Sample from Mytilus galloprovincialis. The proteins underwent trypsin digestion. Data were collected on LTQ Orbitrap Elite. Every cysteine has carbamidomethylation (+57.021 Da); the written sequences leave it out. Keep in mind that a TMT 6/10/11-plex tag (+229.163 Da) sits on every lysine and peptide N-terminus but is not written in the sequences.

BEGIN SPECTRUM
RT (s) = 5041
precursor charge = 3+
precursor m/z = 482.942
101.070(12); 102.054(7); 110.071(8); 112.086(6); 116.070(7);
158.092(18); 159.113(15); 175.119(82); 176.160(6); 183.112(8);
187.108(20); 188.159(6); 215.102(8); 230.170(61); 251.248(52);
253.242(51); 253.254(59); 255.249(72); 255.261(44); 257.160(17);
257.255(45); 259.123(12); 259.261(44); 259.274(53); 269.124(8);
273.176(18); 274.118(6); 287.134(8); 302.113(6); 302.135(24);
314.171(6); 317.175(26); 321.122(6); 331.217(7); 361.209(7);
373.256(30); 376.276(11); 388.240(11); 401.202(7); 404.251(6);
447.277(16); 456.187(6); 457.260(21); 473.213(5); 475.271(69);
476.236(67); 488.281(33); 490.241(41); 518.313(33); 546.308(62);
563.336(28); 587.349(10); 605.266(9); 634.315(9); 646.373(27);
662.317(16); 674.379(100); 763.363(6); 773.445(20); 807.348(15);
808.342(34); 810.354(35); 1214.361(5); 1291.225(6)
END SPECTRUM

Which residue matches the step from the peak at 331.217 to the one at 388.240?
The gap amounts to 57.023; the matching residue is glycine (G) at residue mass 57.021.

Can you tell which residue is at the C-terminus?
R, arginine.

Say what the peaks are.
y1 175.12 | b3 475.27 | b4 546.31 | intact tag 230.17 | y4 488.28 | a4 518.31 | y3 373.26 | internal SVD 302.14 | b3-H2O 457.26 | y1-NH3 158.09 | y2-NH3 257.16 | a3 447.28 | Imm-Q 101.07 | b2 388.24 | y5 587.35 | internal SAQ 287.13 | internal SAQ-H2O 269.12 | internal VSVD 401.20 | b1 331.22 | Imm-R-NH3 112.09 | internal VDV 314.17

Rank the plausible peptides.
- TGSAQVSVDVVR, probability 0.99

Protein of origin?
Vitellinogen open beta-sheet domain-containing protein (MGAL_10B011716, A0A8B6HL13), residues 2002 to 2013 (other genes whose proteins hold it: 1).

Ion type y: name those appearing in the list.
y1, y3, y4 and y5.

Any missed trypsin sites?
Zero missed sites.